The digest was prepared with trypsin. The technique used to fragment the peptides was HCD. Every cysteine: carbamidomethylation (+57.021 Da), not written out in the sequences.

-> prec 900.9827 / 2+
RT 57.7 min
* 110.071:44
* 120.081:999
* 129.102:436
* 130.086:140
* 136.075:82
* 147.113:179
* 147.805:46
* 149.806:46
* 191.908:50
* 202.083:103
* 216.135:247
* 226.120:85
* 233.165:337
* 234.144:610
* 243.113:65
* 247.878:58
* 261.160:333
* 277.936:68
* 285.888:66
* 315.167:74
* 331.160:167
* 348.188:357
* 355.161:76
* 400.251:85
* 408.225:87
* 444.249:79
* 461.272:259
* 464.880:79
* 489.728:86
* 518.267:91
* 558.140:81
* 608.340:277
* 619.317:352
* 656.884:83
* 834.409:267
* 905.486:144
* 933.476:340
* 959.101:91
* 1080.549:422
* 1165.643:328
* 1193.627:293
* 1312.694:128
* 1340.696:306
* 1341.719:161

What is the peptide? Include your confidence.
FIRSDSQVFLFLNSK (confidence 99%)

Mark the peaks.
F immonium (120.081), y1-H2O (129.102), y1-NH3 (130.086), y1 (147.113), int. NS (202.083), y2-H2O (216.135), a2 (233.165), y2 (234.144), b2 (261.160), int. SQV (315.167), y3-NH3 (331.160), y3 (348.188), int. FLF (408.225), y4-NH3 (444.249), y4 (461.272), y5 (608.340), b5 (619.317), b7 (834.409), a8 (905.486), b8 (933.476), b9 (1080.549), a10 (1165.643), b10 (1193.627), b11 (1340.696)